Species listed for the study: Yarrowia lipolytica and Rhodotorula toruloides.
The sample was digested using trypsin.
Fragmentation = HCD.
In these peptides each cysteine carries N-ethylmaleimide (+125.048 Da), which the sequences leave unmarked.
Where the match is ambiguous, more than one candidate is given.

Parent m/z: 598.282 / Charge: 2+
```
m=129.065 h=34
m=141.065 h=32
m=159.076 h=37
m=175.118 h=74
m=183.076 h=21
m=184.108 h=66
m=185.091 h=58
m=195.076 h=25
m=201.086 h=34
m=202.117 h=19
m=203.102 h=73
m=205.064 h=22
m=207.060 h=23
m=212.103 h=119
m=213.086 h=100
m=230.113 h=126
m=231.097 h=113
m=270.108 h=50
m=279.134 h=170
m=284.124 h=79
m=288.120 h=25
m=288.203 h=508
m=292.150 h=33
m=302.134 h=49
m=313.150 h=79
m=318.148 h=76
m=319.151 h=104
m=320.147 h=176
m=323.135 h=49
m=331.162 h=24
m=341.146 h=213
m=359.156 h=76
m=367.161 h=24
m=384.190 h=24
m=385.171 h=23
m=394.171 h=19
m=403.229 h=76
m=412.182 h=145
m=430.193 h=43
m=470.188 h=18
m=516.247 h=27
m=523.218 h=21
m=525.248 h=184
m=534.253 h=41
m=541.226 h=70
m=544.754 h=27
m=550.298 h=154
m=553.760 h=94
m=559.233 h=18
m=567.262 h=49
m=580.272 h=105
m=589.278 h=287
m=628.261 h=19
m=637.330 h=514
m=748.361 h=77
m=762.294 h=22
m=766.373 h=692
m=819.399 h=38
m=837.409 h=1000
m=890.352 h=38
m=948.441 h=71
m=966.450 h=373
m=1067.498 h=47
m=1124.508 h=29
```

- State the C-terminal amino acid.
  The residue is arginine (R).

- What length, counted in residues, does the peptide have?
  11 residues in total.

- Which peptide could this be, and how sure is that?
  AGTEAESFDLR (99%)

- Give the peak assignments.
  {"837.409": "y7", "766.373": "y6", "637.330": "y5", "288.203": "y2", "966.450": "y8", "589.278": "precursor-18^2+", "341.146": "b4-18", "525.248": "y9-18^2+", "550.298": "y4", "412.182": "b5-18", "230.113": "b3", "212.103": "b3-18", "231.097": "internal TE", "213.086": "internal TE-18", "553.760": "y10-18^2+", "284.124": "internal TEA-18", "748.361": "y6-18", "403.229": "y3", "359.156": "b4", "175.118": "y1", "203.102": "internal TE-28", "948.441": "y8-18", "541.226": "b6-18", "270.108": "internal GTE-18", "302.134": "internal TEA", "1067.498": "y9", "430.193": "b5", "534.253": "y9^2+", "890.352": "b9-18", "819.399": "y7-18", "159.076": "internal GT", "201.086": "internal EA", "129.065": "b2", "141.065": "internal GT-18", "288.120": "internal GTE", "331.162": "a4", "183.076": "internal EA-18", "202.117": "a3", "628.261": "b7-18", "559.233": "b6"}

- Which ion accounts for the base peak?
  The ion y7 gives the peak at m/z 837.409; it corresponds to the last 7 residues (AESFDLR), charge 1+.